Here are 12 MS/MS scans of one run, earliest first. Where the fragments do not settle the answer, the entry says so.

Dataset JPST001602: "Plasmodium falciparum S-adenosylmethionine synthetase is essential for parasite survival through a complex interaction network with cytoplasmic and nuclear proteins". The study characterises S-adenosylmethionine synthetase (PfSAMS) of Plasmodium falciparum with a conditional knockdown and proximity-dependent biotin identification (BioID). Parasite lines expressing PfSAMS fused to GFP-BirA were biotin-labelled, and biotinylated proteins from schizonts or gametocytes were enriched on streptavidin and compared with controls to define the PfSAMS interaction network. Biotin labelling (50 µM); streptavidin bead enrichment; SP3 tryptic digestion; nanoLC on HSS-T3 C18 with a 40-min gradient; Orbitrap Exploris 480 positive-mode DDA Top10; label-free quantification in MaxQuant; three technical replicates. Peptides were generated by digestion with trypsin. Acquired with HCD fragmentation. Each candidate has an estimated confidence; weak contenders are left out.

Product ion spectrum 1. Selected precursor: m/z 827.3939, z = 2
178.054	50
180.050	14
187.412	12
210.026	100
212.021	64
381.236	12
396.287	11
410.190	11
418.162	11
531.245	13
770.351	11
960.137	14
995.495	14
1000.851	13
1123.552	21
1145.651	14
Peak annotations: 995.50 is y9 | 1123.55 is y10 | 418.16 is b4 | 531.25 is b5
Interpretation: SSENIQSNNVSM(ox)ISK (prob. 0.60)
Precursor neutral mass: 1652.773 Da

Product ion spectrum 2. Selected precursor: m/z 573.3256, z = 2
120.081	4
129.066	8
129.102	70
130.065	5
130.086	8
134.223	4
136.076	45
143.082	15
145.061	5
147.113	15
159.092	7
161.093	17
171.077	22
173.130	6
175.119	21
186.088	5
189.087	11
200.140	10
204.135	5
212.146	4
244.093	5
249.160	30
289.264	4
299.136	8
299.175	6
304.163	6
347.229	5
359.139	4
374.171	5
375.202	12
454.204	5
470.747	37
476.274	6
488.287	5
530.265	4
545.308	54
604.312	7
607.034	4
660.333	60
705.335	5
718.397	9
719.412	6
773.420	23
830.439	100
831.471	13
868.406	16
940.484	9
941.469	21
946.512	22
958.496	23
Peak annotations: 147.11 is y1 | 347.23 is y3 | 476.27 is y4 | 718.40 is y6 | 946.51 is y8 | 200.14 is b2 | 129.10 is y1-H2O | 130.09 is y1-NH3
Interpretation: AKDILEETVK (prob. 0.90)
Calculated monoisotopic mass: 1144.6340 Da; Backbone bonds with an ion: 5 of 9; Precursor neutral mass: 1144.637 Da
Probable second peptide in the scan: STQGLDGLAER, charge 2, m/z 573.79; its peaks: 175.12 is y1 | 189.09 is b2 | 304.16 is y2 | 374.17 is b4 | 375.20 is y3 | 488.29 is y4 | 545.31 is y5 | 660.33 is y6 | 773.42 is y7 | 830.44 is y8 | 958.50 is y9

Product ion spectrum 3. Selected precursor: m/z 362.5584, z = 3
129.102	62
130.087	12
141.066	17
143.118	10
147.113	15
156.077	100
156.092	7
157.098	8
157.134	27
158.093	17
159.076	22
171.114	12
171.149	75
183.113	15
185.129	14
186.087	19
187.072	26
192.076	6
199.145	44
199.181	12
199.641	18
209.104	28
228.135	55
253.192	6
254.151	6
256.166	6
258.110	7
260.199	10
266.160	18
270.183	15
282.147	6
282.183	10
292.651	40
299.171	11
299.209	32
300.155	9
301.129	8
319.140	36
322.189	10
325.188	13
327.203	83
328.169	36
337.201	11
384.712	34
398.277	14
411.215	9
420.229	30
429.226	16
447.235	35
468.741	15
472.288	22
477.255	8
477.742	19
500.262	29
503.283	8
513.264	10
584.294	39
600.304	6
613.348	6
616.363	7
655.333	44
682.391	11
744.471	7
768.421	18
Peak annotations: 147.11 is y1 | 260.20 is y2 | 503.28 is y4 | 616.36 is y5 | 744.47 is y6 | 129.10 is y1-H2O | 130.09 is y1-NH3 | 199.18 is a2
Interpretation: LLDKINEIK (prob. 0.90)
Calculated monoisotopic mass: 1084.6492 Da; Backbone bonds with an ion: 5 of 8; Precursor neutral mass: 1084.653 Da
Probable second peptide in the scan: VVAGVANALAHKYH, charge 4, m/z 363.21; its peaks: 156.08 is y1 | 199.15 is b2 | 270.18 is b3 | 319.14 is y2 | 327.20 is b4 | 447.24 is y3 | 584.29 is y4 | 655.33 is y5 | 682.39 is b8 | 768.42 is y6

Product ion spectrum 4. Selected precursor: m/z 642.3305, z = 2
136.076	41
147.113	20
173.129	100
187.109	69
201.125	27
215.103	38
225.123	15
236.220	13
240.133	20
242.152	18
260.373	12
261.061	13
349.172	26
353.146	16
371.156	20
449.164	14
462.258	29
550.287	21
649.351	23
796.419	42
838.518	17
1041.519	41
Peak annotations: 147.11 is y1 | 550.29 is y5 | 649.35 is y6 | 796.42 is y7 | 215.10 is b2 | 371.16 is b4-H2O | 187.11 is a2
Interpretation: DVSSVFVSTNTK (prob. 0.90)
Calculated monoisotopic mass: 1282.6405 Da; Backbone bonds with an ion: 5 of 11; Precursor neutral mass: 1282.646 Da

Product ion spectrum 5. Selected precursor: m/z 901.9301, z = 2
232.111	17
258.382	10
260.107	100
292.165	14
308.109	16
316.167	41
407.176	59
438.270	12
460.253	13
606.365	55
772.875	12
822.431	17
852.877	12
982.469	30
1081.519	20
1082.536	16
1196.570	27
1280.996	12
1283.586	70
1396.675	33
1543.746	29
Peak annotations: 438.27 is y3 | 606.37 is y5 | 822.43 is y7 | 982.47 is y8 | 1081.52 is y9 | 1196.57 is y10 | 1283.59 is y11 | 1396.68 is y12 | 1543.75 is y13 | 260.11 is b2 | 407.18 is b3 | 232.11 is a2 | 292.17 is internal-YK | 308.11 is internal-C(cam)F | 460.25 is internal-PAYK
Interpretation: VC(cam)FLSDVC(cam)SEPAYKK (prob. 0.99)
Calculated monoisotopic mass: 1801.8379 Da; Backbone bonds with an ion: 9 of 14; Precursor neutral mass: 1801.846 Da

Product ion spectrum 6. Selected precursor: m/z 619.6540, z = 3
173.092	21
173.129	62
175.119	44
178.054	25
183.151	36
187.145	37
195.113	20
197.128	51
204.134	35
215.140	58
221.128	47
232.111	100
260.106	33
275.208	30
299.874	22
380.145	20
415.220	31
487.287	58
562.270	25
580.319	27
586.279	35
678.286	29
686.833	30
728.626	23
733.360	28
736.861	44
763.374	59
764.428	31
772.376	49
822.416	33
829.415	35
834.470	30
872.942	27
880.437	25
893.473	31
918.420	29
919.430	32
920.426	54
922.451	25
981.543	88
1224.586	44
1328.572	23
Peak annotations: 580.32 is y4 | 764.43 is y6 | 893.47 is y7 | 1224.59 is y10 | 736.86 is y12++ | 772.38 is y13++ | 215.14 is b2 | 763.37 is y13-H2O++ | 197.13 is b2-H2O | 187.15 is a2
Interpretation: ITVATFSDEEAIRYNK (prob. 0.90)
Calculated monoisotopic mass: 1855.9316 Da; Backbone bonds with an ion: 7 of 15; Precursor neutral mass: 1855.940 Da

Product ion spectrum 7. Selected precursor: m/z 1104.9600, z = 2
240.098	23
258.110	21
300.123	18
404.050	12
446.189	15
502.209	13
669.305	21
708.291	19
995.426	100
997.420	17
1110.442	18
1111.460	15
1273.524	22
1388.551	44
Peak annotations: 669.31 is y5 | 995.43 is y8 | 1110.44 is y9 | 1273.52 is y10 | 1388.55 is y11 | 446.19 is b4 | 708.29 is b6 | 300.12 is b3-H2O | 240.10 is internal-EQ-H2O | 258.11 is internal-EQ
Interpretation: STEQFDIDYDPNDYNNMK (prob. 0.90)
Calculated monoisotopic mass: 2207.8953 Da; Backbone bonds with an ion: 7 of 17; Precursor neutral mass: 2207.905 Da

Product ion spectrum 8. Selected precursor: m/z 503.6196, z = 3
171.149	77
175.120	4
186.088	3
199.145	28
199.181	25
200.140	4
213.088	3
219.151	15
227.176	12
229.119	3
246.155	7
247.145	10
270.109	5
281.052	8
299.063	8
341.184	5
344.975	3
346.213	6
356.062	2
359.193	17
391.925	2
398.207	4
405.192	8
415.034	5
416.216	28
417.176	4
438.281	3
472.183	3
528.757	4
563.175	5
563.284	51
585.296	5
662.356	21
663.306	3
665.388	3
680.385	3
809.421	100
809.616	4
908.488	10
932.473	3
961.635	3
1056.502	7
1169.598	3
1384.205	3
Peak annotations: 1056.50 is y8 | 528.76 is y8++ | 1169.60 is y9 | 585.30 is y9++ | 227.18 is b2 | 199.18 is a2
Interpretation: ILLLDC(cam)TLEYKK (prob. 0.90)
Calculated monoisotopic mass: 1507.8320 Da; Backbone bonds with an ion: 3 of 11; Precursor neutral mass: 1507.837 Da
Probable second peptide in the scan: VVFVFGPDK, charge 2, m/z 504.28; its peaks: 199.15 is b2 | 346.21 is b3 | 359.19 is y3 | 416.22 is y4 | 563.28 is y5 | 662.36 is y6 | 809.42 is y7 | 908.49 is y8

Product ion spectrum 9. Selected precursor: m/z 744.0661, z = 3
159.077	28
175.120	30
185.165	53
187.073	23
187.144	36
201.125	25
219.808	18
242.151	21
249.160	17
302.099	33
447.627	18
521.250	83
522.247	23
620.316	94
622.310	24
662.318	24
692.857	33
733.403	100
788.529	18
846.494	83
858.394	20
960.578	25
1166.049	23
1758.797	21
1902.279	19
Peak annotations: 175.12 is y1 | 521.25 is y5 | 620.32 is y6 | 733.40 is y7 | 846.49 is y8 | 187.07 is b2 | 302.10 is b3 | 692.86 is b12++ | 159.08 is a2
Interpretation: DADVKKEEINEIILVGGMTR (prob. 0.90)
Calculated monoisotopic mass: 2229.1675 Da; Backbone bonds with an ion: 7 of 19; Precursor neutral mass: 2229.176 Da

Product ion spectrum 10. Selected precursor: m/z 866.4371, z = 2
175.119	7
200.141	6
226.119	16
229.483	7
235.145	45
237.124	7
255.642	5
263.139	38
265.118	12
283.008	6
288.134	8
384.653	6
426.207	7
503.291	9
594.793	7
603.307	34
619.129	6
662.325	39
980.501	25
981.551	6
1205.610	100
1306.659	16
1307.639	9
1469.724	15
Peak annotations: 175.12 is y1 | 503.29 is y4 | 980.50 is y8 | 1205.61 is y10 | 603.31 is y10++ | 1306.66 is y11 | 1469.72 is y12 | 263.14 is b2 | 426.21 is b3 | 594.79 is y10-NH3++ | 235.15 is a2 | 226.12 is internal-PQ | 237.12 is internal-YT-CO | 265.12 is internal-YT
Interpretation: VYYTPQIC(cam)GFTINR (prob. 0.90)
Calculated monoisotopic mass: 1730.8450 Da; Backbone bonds with an ion: 6 of 13; Precursor neutral mass: 1730.860 Da

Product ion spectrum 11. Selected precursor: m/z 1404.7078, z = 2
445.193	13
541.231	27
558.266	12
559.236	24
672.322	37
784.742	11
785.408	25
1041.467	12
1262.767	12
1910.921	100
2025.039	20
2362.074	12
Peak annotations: 1910.92 is y17 | 559.24 is b5 | 672.32 is b6 | 785.41 is b7 | 541.23 is b5-H2O | 445.19 is internal-IDSE
Interpretation: NIDSEIILPENVETEEIIDDVPSPK (prob. 0.60)
Precursor neutral mass: 2807.401 Da

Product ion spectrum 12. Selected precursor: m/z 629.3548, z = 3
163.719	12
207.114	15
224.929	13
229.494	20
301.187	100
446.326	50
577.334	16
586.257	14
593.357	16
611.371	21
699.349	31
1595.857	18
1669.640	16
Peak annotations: 301.19 is y3 | 577.33 is y5 | 586.26 is b5 | 699.35 is b6 | 207.11 is a2
Interpretation: SFDVHIPLTSLVYIPGK (prob. 0.90)
Calculated monoisotopic mass: 1885.0349 Da; Backbone bonds with an ion: 4 of 16; Precursor neutral mass: 1885.043 Da